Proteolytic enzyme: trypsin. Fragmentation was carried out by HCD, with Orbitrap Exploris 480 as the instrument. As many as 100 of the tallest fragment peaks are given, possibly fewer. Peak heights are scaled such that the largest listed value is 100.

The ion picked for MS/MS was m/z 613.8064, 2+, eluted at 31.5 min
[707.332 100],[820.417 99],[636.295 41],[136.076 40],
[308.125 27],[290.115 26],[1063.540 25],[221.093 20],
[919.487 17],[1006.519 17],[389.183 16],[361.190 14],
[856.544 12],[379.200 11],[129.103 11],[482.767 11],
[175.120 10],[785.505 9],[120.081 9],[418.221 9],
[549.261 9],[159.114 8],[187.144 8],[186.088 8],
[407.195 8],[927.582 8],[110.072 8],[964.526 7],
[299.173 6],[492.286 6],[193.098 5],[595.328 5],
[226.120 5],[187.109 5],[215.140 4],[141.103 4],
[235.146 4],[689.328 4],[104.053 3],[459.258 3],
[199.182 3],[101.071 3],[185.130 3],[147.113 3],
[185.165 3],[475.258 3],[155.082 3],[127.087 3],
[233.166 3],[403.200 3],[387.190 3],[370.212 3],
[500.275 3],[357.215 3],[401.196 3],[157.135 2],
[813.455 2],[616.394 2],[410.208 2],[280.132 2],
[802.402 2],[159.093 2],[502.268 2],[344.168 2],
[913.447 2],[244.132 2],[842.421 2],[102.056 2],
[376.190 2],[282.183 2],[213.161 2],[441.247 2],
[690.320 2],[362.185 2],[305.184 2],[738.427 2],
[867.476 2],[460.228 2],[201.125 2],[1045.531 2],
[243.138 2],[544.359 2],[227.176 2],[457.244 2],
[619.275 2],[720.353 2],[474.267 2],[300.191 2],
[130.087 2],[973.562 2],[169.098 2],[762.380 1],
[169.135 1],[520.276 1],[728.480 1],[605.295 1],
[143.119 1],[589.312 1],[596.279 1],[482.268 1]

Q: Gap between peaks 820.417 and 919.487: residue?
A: The gap equals 99.070 and corresponds to valine (V), which has a residue mass of 99.068.

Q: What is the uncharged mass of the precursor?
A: Taking the proton mass 1.00728 off the m/z and then multiplying by 2 gives 1225.598 Da.

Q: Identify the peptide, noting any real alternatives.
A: YGSVIASMGWR
Reliability: 99%

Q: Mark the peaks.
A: y1 = 175.120 | y3 = 418.221 | y4 = 549.261 | y5 = 636.295 | y6 = 707.332 | y7 = 820.417 | y8 = 919.487 | y9 = 1006.519 | y10 = 1063.540 | b2 = 221.093 | b3 = 308.125 | b4 = 407.195 | b5 = 520.276 | y3-NH3 = 401.196 | y6-H2O = 689.328 | y7-H2O = 802.402 | y10-H2O = 1045.531 | b3-H2O = 290.115 | b4-H2O = 389.183 | b5-H2O = 502.268 | a2 = 193.098 | a3 = 280.132 | a4 = 379.200 | a5 = 492.286 | precursor-NH3^2 = 605.295 | int IA-CO = 157.135 | int SV-CO = 159.114 | int SV-H2O = 169.098 | int IA = 185.130 | int VI-CO = 185.165 | int SV = 187.109 | int VI = 213.161 | int GSV-H2O = 226.120 | int GSV = 244.132 | int SVI-H2O = 282.183 | int SVI = 300.191 | int GSVI = 357.215 | int IASM = 403.200 | imm(M) = 104.053 | imm(Y) = 136.076 | imm(W) = 159.093

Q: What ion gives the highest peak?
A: The peak at m/z 707.332 is assigned to y6, which represents the last 6 residues (ASMGWR), charge 1+.

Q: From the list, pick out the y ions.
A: y1, y3, y4, y5, y6, y7, y8, y9 and y10.

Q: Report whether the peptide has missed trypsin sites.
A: There are none.

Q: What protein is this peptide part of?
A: Organic solvent tolerance protein, putative (DVU_0954, Q72DH5, Nitratidesulfovibrio vulgaris), residues 453 to 463.